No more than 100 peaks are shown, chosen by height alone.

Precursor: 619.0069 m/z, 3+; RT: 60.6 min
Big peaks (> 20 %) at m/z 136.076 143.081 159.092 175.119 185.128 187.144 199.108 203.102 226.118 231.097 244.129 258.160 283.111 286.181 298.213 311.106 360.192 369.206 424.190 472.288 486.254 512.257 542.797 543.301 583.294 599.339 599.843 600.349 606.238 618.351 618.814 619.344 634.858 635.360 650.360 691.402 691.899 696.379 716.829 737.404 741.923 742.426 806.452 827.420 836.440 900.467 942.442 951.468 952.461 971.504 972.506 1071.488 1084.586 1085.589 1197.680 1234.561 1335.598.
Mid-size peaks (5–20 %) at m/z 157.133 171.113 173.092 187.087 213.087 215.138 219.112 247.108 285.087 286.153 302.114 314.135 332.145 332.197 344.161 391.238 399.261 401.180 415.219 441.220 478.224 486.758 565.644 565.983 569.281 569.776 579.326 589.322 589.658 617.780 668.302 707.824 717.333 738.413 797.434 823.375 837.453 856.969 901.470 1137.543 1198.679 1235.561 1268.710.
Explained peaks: {"175.12": "y1+ +R", "472.29": "y4+ +PVT", "600.35": "y5+ +Q", "737.40": "y6+ +H", "369.21": "y6++", "900.47": "y7+ +Y", "971.50": "y8+ +A", "486.25": "y8++", "1084.59": "y9+ +I", "542.80": "y9++", "1197.68": "y10+ +I", "599.34": "y10++", "1268.71": "y11+ +A", "634.86": "y11++", "691.40": "y12++ +L", "741.92": "y13++ +T", "806.45": "y14++ +E", "856.97": "y15++ +T", "143.08": "b2+ +AA", "244.13": "b3+ +T", "797.43": "y14-H2O++", "226.12": "b3-H2O+", "298.21": "LAI internal", "314.14": "TET-H2O internal", "332.15": "TET internal", "399.26": "TLAI internal", "415.22": "ETLA internal", "136.08": "Y immonium", "486.76": "y8++ isotope", "543.30": "y9++ isotope", "599.84": "y10++ isotope", "635.36": "y11++ isotope", "691.90": "y12++ isotope", "738.41": "y6+ isotope", "742.43": "y13++ isotope", "901.47": "y7+ isotope", "972.51": "y8+ isotope", "1085.59": "y9+ isotope", "1198.68": "y10+ isotope"}
Likeliest peptide: AATETLAIIAYHQPVTR
Estimated probability: 99%
Precursor mass error: -0.6 ppm; Intensity explained: 44%; Bond coverage: 13 of 16; Protein's organism: Paracoccus denitrificans; Neutral mass: 1853.999 Da; Order taken from the database: P14-T16
Likely co-fragmented peptide: M(ox)YIPTYEDMLAAHER (3+, m/z 619.28): b2+ 311.11, b3+ 424.19, y3+ 441.22, y4+ 512.26, y5+ 583.29, y6+ 696.38, y7+ 827.42, y8+ 942.44, y9+ 1071.49, y11+ 1335.60

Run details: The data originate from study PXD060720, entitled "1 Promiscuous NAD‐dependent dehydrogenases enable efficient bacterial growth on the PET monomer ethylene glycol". This one is from Paracoccus denitrificans SD1. The sample: material: cells. The digest was prepared with trypsin. Spectra from Orbitrap Exploris 480, fragmentation method HCD.